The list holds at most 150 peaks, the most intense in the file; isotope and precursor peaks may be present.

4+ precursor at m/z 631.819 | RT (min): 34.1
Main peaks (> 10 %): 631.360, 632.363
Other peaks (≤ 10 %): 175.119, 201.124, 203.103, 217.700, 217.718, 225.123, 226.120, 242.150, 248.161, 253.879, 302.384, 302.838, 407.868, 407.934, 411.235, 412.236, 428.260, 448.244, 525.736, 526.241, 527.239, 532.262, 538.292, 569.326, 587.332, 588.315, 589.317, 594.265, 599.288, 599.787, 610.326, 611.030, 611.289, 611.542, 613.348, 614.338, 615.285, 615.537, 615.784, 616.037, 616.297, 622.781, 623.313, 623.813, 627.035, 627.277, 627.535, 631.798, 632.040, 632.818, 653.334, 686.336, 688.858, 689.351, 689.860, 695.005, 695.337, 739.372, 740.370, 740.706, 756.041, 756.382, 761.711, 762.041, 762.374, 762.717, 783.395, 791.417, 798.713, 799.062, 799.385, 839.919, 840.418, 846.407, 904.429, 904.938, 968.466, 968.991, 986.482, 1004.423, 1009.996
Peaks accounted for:
y2 +TK: 248.16
y4 +AE: 448.24
y9²⁺: 538.29
y11²⁺ +TE: 653.33
y12²⁺ +A: 688.86
y13²⁺ +T: 739.37
y15²⁺ +NS: 839.92
y16²⁺ +E: 904.43
y17²⁺ +K: 968.47
y18³⁺ +M(+15.99): 695.01
y20³⁺ +SL: 761.71
b2 +LQ: 242.15
b2-NH3: 225.12
y18³⁺ 13C: 695.34
y20³⁺ 13C: 762.04
y20³⁺ 13C2: 762.37
y15²⁺ 13C: 840.42
y16²⁺ 13C: 904.94
Interpretation: LQSLM(+15.99)KENSTATEIRQTEAETK (confidence 0.99)
Modifications: oxidation on M5
Elemental formula: C103H178N30O41S
Calculated mass: 2523.2486 Da
From protein: MAP3K12-binding inhibitory protein 1 (Mbip, Q99LQ1)
Protein positions: 89-110
Neutral mass: 2523.247 Da

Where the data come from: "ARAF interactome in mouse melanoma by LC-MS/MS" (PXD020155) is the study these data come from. The analysed material came from Mus musculus. NP40 lysis; anti-ARAF immunoprecipitation with protein-A magnetic beads; on-bead trypsin/LysC digestion; C18 StageTip desalting; nanoLC on a 50 cm C18 column; Q Exactive HF-X, data-dependent top-20 HCD, label-free. Sample details: strain: NRAS-mutated mouse melanoma cells; material: cultured melanoma cells; medium: HAM F-12 with 10% fetal bovine serum; extract: anti-ARAF immunoprecipitation, on-bead tryptic digest. Digested with trypsin. Instrument: Q Exactive HF-X, HCD.